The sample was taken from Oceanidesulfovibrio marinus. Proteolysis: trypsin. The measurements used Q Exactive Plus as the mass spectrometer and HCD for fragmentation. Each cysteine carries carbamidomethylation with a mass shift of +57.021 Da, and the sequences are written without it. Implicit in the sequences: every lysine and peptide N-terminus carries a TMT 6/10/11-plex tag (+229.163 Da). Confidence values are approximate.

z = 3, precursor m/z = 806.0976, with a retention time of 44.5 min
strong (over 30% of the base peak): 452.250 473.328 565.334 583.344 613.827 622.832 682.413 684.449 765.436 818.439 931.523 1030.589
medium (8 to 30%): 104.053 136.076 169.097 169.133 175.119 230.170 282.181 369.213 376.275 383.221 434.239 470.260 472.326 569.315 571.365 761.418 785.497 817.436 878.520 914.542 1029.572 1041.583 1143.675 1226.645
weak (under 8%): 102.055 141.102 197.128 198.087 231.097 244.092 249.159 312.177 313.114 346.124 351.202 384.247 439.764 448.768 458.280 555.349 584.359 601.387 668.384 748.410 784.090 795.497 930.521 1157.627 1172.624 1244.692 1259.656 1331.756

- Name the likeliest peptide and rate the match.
  EVLLTEDQSMYIPVGTVHR - high, 99%

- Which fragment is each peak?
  {"102.06": "E immonium", "104.05": "M immonium", "136.08": "Y immonium", "175.12": "y1", "230.17": "intact tag", "312.18": "y2", "346.12": "internal-TED", "383.22": "y7(2+)", "439.76": "y8(2+)", "458.28": "b2", "569.32": "y5", "571.37": "b3", "668.38": "y6", "684.45": "b4", "748.41": "y7-17", "765.44": "y7", "785.50": "b5", "878.52": "y8", "914.54": "b6", "1029.57": "b7", "1041.58": "y9", "1157.63": "b8", "1172.62": "y10", "1226.65": "b9-18", "1259.66": "y11"}

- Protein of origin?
  mannose-1-phosphate guanylyltransferase (E8L03_12975, A0ABX6NGU3), residues 412 to 430; the same sequence is also encoded elsewhere (other genes: 1).

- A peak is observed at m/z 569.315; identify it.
  The peak at m/z 569.315 is assigned to y5, which represents the last 5 residues (GTVHR), charge 1+.

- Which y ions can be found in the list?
  y1, y2, y5, y6, y7, y8, y9, y10 and y11.